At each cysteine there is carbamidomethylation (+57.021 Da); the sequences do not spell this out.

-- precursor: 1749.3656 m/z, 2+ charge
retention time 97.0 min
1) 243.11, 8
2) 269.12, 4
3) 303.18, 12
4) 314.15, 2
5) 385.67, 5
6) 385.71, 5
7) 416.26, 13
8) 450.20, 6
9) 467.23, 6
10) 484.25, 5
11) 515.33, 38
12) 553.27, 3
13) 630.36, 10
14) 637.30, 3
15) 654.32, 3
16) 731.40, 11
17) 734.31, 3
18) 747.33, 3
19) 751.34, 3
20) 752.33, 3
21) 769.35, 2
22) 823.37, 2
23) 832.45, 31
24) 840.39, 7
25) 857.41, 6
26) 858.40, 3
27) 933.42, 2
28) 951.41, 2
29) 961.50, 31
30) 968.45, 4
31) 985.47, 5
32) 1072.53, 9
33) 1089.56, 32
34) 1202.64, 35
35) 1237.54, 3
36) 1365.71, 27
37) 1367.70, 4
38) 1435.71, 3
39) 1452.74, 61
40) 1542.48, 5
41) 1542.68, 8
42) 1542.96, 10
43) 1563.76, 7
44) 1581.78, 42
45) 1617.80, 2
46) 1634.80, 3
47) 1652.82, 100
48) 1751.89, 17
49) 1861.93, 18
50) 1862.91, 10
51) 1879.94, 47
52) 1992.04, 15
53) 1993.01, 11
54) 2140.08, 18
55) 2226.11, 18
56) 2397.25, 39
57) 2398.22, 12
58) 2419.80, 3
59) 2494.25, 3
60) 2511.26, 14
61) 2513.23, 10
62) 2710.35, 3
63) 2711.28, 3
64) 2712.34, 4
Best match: GLNQASTNAQNGISFIQTTEGYLQETTDIVQR (90%)
Modifications: none | Precursor error: +2.8 ppm | Matched intensity: 48% | Bonds covered: 14 of 31 | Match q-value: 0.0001 | Residues whose order the peaks leave open: G1-A5, S6-N8, N11-T18, T19-G21, I29-V30, Q31-R32
Peak labels:
| m/z | ion |
|---|---|
| 303.18 | y2 |
| 515.33 | y4 |
| 630.36 | y5 |
| 731.40 | y6 |
| 832.45 | y7 |
| 961.50 | y8 |
| 1089.56 | y9 |
| 1202.64 | y10 |
| 1365.71 | y11 |
| 1652.82 | y14 |
| 2513.23 | y22 |
| 2712.34 | y24 |
| 484.25 | b5 |
| 857.41 | b9 |
| 985.47 | b10 |
| 1072.53 | y9-17 |
| 1634.80 | y14-18 |
| 467.23 | b5-17 |
| 553.27 | b6-18 |
| 654.32 | b7-18 |
| 769.35 | b8-17 |
| 840.39 | b9-17 |
| 968.45 | b10-17 |
| 243.11 | int NQ |
| 314.15 | int NQA |

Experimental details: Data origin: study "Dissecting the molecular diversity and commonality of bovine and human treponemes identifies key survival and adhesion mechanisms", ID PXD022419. Sample details: organism: Treponema phagedenis; material: cell pellet. The sample was digested using trypsin. What were the spectra measured on? Q Exactive.